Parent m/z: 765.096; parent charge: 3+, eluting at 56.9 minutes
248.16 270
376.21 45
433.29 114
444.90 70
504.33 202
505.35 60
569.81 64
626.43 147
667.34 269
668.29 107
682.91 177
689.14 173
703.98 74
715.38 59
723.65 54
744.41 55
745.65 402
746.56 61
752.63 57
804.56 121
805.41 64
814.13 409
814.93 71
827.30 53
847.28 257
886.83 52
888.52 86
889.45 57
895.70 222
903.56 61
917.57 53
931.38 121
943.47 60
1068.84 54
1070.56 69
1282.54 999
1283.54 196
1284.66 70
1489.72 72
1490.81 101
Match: (tmt)-DK(tmt)ADFC(nem)IIHYAGK(tmt)
Estimated confidence: high, 99%
Modified residues: a TMT 6/10/11-plex tag on the N-terminus, a TMT 6/10/11-plex tag on K2, N-ethylmaleimide on C6 and a TMT 6/10/11-plex tag on K13; Chemical formula: C97[13C]12H168N21[15N]3O27S; Monoisotopic mass: 2292.2545 Da; Share of listed intensity explained: 46%; Backbone bonds with an ion: 7 of 12; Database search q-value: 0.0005; Neutral mass: 2292.266 Da; Residues whose order the peaks leave open: D1-D4, F5-I7
What each peak is: {"376.21": "y1", "433.29": "y2", "444.90": "b4++", "504.33": "y3", "505.35": "y3 isotope", "667.34": "y4", "668.29": "y4 isotope", "689.14": "b7++", "745.65": "b8++", "804.56": "y5", "805.41": "y5 isotope", "814.13": "b9++", "888.52": "b4", "889.45": "b4 isotope", "895.70": "b10++", "917.57": "y6", "931.38": "b11++", "1489.72": "b8"}

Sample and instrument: Organism(s): Mus musculus. Cleaved with trypsin. MS2 spectra: CID, acquired on LTQ Orbitrap Velos. Low-resolution MS/MS; allow 0.5 m/z on fragment masses.